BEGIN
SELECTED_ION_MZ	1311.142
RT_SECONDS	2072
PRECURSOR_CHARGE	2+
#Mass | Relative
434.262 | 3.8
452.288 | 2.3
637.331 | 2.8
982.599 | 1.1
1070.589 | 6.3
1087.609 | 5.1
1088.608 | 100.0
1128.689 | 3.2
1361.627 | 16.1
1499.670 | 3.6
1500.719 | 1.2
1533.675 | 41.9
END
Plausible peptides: {"SADNQEYFERHRWPPVWYLK": 0.60}
Ion assignments:
| m/z | ion |
|---|---|
| 1088.61 | y8 |
| 1533.68 | b12 |

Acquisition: In terms of species, the sample is from Homo sapiens. Recorded for this sample: material: skin, inner arm (sun-protected); extract: cellular fraction (NaCl/CHAPS). The digesting enzyme was trypsin. MS instrument: LTQ Orbitrap Velos.